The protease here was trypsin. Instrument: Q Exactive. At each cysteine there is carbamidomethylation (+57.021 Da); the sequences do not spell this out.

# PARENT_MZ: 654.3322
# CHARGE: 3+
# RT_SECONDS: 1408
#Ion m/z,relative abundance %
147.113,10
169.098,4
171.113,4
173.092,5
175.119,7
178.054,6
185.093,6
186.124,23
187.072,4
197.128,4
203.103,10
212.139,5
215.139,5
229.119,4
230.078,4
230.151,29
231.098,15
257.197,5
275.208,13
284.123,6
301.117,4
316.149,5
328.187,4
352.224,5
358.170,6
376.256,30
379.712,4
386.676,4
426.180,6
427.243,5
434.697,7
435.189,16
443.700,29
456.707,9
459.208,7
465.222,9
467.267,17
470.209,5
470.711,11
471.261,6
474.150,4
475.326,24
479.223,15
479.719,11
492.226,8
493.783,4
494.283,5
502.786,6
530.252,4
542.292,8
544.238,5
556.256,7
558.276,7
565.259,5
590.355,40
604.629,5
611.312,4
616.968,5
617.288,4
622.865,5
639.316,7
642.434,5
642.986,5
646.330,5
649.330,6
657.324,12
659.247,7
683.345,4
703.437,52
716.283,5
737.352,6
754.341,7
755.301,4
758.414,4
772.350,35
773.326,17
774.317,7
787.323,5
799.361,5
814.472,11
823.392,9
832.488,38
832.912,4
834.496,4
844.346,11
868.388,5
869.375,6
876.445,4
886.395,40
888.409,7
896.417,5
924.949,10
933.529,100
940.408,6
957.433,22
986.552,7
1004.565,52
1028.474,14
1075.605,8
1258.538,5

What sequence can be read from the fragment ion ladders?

The precursor m/z of 654.3322 at charge 3+ translates to a neutral mass of 1959.975 Da.

Series: y; read from: C-terminus; start: water plus a proton (19.018):
y1 147.113: +128.095 = K
y2 275.208: +128.095 = K
y3 376.256: +101.048 = T
y4 475.326: +99.070 = V
y5 590.355: +115.029 = D
y6 703.437: +113.082 = L/I
y7 832.488: +129.051 = E
y8 933.529: +101.041 = T
y9 1004.565: +71.036 = A
y10 1075.605: +71.040 = A
What remains between the final y ion and the whole peptide (MH+)? 885.38 = a gap (residues unknown)

Stepping through the b ions from the N-terminus, beginning from a proton (1.007):
b2 171.113: +170.106 = a gap consistent with A + V, or G + L/I
b? 471.261: +300.148 = a gap (residues unknown)
b? 542.292: +71.031 = A
b? 657.324: +115.032 = D
b? 772.350: +115.026 = D
b? 886.395: +114.045 = N
b? 957.433: +71.038 = A
b? 1028.474: +71.041 = A

So far the sequence reads [170.106][300.148]ADDNAATELDVTKK, with masses in place of the unread parts. Each L may be isoleucine.

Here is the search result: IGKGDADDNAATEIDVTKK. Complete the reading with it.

The gap of 170.106 is IG, calculated 170.106.
The gap of 300.148 is KGD, calculated 300.143.
Its calculated mass is 1959.975 Da, and the precursor gives 1959.975.

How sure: firm
Labelled peaks: [(147.11, "y1"), (171.11, "b2"), (173.09, "int AT"), (186.12, "int GK"), (187.07, "int DA"), (203.10, "int TE-28"), (212.14, "int TK-18"), (229.12, "int ID"), (230.08, "int DN"), (230.15, "int TK"), (231.10, "int TE"), (257.20, "y2-18"), (275.21, "y2"), (301.12, "int DNA"), (316.15, "int DVT"), (328.19, "int IDV"), (352.22, "y6^2+"), (358.17, "int GKGD"), (376.26, "y3"), (386.68, "b8^2+"), (434.70, "b9-18^2+"), (435.19, "b9-17^2+"), (443.70, "b9^2+"), (459.21, "int TEID"), (467.27, "y8^2+"), (470.21, "b10-18^2+"), (470.71, "b10-17^2+"), (471.26, "b5"), (475.33, "y4"), (479.22, "b10^2+"), (493.78, "y9-18^2+"), (494.28, "y9-18^2+ isotope"), (502.79, "y9^2+"), (542.29, "b6"), (556.26, "b12-18^2+"), (565.26, "b12^2+"), (590.36, "y5"), (639.32, "b7-18"), (657.32, "b7"), (703.44, "y6"), (737.35, "y14-17^2+"), (754.34, "b8-18"), (772.35, "b8"), (814.47, "y7-18"), (823.39, "y16-17^2+"), (832.49, "y7"), (868.39, "b9-18"), (869.38, "b9-17"), (886.40, "b9"), (933.53, "y8"), (940.41, "b10-17"), (957.43, "b10"), (986.55, "y9-18"), (1004.57, "y9"), (1028.47, "b11"), (1075.61, "y10")]